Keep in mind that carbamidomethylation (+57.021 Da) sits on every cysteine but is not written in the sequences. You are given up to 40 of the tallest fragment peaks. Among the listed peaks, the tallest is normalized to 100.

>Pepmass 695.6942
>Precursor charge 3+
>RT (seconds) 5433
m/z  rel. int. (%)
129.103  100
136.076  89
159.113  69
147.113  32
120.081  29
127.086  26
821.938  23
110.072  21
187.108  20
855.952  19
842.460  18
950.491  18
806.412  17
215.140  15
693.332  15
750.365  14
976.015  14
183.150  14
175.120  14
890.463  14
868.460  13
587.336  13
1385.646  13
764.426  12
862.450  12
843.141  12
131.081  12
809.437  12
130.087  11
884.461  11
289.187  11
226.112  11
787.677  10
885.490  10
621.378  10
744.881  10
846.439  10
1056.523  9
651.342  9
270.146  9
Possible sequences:
  SVSTVLLDEICHEEAIAAK (prob. 90%)
Elemental formula: C89H149N23O32S
Calculated mass: 2084.0460 Da
Precursor mass error: +7.1 ppm
Share of listed intensity explained: 44%
Bond coverage: 8 of 18
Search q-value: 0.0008
Protein match: Alpha-fetoprotein-like (LOC110089918, A0A6J0V7Y0)
Protein positions: 92-110
Organism: Pogona vitticeps
Observed mass: 2084.061 Da
Fragment assignments: 110.072 imm H; 129.103 y(1)-H2O+; 130.087 y(1)-NH3+; 147.113 y(1)+; 159.113 a(2)+; 187.108 b(2)+; 289.187 y(3)+; 587.336 b(6)+; 693.332 y(12)++; 806.412 y(14)++; 855.952 y(15)++; 868.460 y(8)+; 1385.646 y(12)+

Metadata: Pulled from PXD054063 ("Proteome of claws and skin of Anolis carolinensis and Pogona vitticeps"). Species in the dataset: Anolis carolinensis and Pogona vitticeps. Digestion: trypsin. Fragmentation: HCD; instrument: Orbitrap Exploris 480.